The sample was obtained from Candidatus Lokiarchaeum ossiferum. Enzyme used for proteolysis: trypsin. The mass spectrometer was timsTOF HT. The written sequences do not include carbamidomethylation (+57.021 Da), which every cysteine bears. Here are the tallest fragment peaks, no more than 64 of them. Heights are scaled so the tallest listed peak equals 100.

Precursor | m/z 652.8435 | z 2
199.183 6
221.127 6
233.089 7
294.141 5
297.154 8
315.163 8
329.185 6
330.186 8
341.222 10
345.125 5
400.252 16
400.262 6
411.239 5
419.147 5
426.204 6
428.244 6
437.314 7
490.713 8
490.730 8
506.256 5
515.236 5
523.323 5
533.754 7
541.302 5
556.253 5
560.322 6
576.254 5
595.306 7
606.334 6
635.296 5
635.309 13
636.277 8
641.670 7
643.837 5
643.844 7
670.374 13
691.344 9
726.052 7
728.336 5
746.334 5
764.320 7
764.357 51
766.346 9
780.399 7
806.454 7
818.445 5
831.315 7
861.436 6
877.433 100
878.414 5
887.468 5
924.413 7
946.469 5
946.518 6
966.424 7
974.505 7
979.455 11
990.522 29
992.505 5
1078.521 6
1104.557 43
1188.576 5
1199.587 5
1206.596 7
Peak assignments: 506.256 [y4]; 635.309 [y5 +E]; 764.357 [y6 +E]; 877.433 [y7 +L]; 990.522 [y8 +L]; 1104.557 [y9 +N]; 315.163 [b3 +VTN]; 428.244 [b4 +L]; 670.374 [b6 +LE]; 746.334 [y6-H2O]; 1188.576 [y10-NH3]; 297.154 [b3-H2O]; 523.323 [b5-H2O]; 400.252 [a4]; 643.837 [parent-H2O++]
Best match: VTNLLEEEMVK [0.99]
Calculated mass: 1303.6694 Da | Precursor error: +2.4 ppm | Share of listed intensity explained: 50% | Bond coverage: 6 of 10 | Protein match: VCBS repeat-containing protein (NEF87_004126, A0ABY6HWT4) | Species: Candidatus Lokiarchaeum | Precursor neutral mass: 1303.672 Da | Specificity: one end was not made by the enzyme | Order not fixed by the main ion series: V1-T2, E8-K11